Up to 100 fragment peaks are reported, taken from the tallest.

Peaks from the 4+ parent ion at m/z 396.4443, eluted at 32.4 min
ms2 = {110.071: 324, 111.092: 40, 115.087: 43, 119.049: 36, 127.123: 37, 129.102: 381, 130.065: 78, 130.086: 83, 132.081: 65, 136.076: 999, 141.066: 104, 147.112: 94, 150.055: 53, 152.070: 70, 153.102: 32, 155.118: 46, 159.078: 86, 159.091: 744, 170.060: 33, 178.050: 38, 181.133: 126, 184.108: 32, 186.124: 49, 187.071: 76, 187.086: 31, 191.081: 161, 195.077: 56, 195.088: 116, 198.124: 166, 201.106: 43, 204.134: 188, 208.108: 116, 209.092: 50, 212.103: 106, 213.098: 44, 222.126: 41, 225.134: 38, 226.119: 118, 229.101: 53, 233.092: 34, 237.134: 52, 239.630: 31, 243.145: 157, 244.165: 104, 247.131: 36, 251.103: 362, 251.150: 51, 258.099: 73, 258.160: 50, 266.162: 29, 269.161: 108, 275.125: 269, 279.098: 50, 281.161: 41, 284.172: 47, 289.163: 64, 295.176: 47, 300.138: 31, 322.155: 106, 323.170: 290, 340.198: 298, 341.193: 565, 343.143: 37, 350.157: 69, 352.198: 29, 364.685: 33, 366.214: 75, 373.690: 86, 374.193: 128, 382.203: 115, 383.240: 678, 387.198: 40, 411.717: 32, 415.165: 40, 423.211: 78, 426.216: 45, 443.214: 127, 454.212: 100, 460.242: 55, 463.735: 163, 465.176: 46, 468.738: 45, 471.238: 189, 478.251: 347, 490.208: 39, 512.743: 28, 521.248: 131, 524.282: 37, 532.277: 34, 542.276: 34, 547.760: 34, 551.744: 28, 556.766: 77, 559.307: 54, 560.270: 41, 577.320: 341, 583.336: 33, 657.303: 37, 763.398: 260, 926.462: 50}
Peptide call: KNPMADYWVHHGK (prob. 99%)
Molecular formula: C72H103N21O18S
Mass error: -1.9 ppm
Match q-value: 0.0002
Neutral mass: 1581.748 Da
Peak assignments: 136.076 imm. Y; 159.091 imm. W; 341.193 y3; 129.102 y1-H2O; 251.103 internal DY-CO; 478.251 y4; 577.320 y5; 110.071 imm. H; 340.198 b3; 323.170 b3-NH3; 275.125 internal HH; 763.398 y6; 471.238 b4; 204.134 y2; 463.735 y7^2; 243.145 b2; 521.248 y8^2; 374.193 internal VHH; 226.119 b2-NH3; 195.088 internal HG; 382.203 y6^2; 212.103 internal NP; 454.212 b4-NH3; 147.112 y1; 373.690 y6-NH3^2; 159.078 internal AD-CO; 130.086 y1-NH3; 423.211 internal WVH; 556.766 y9^2; 187.071 internal AD; 289.163 y5^2; 460.242 y4-H2O; 229.101 internal PM; 237.134 internal VH; 926.462 y7; 279.098 internal DY; 186.124 y2-H2O; 465.176 internal DYW; 201.106 internal PM-CO; 560.270 internal WVHH; 415.165 internal PMAD; 225.134 b2-H2O; 343.143 internal NPM; 657.303 b6; 247.131 internal HH-CO; 542.276 b5; 547.760 y9-H2O^2; 184.108 internal NP-CO; 300.138 internal PMA; 239.630 y4^2

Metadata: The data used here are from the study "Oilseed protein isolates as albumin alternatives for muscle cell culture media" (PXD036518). The study tests bulk oilseed protein isolates from rapeseed, cottonseed and soybean as cheap replacements for recombinant albumin in serum-free media for bovine muscle stem cells. The isolates were characterized by shotgun proteomics to relate their protein composition to their function in culture. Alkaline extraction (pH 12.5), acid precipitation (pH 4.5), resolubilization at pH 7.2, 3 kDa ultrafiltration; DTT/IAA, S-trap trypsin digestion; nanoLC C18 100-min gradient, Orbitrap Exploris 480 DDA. The sample: organism: Brassica napus; material: rapeseed protein isolate; extract: alkaline extraction, acid precipitation, soluble at pH 7.2, ultrafiltration 3 kDa. Proteins were cut into peptides with trypsin. The peptide ions were fragmented by HCD; the mass spectrometer was Orbitrap Exploris 480.